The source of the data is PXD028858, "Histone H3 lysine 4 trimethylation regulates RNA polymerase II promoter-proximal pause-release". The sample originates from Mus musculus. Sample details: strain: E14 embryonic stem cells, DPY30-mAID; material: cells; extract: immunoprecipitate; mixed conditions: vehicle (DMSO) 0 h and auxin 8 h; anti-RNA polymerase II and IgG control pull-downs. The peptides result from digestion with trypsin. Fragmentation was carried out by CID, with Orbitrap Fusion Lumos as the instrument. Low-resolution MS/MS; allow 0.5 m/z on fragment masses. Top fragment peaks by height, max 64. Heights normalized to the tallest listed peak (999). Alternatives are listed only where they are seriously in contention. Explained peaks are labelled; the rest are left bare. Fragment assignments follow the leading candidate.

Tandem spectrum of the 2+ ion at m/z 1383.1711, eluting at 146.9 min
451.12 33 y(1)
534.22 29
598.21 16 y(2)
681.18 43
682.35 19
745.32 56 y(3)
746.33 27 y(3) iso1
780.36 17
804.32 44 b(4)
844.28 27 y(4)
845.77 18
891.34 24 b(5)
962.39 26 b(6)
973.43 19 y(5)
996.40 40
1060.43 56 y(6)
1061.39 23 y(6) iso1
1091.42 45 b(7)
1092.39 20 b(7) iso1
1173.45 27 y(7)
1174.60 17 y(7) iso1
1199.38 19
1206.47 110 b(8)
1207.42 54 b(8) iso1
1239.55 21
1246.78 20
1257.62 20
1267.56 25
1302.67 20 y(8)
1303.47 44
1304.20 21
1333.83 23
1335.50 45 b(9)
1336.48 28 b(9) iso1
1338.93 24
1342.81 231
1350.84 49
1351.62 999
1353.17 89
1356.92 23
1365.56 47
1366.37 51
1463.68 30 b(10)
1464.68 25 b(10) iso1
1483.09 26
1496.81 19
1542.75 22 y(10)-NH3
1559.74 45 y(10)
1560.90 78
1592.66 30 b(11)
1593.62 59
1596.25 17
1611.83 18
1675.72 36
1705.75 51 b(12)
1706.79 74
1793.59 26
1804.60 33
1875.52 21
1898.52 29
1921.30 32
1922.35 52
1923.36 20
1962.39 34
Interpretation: (tmtpro)-QQNESAEDEQELSEVFM(ox)K(tmtpro)
How sure: very high
Formula: C104[13C]14H187N25[15N]4O44S
Precursor error: -3.0 ppm
Intensity explained: 27%
Bond coverage: 14 of 17
Protein: DNA-directed RNA polymerase II subunit RPB4 (Polr2d, Q9D7M8)
Species: Mus musculus
Observed mass: 2764.328 Da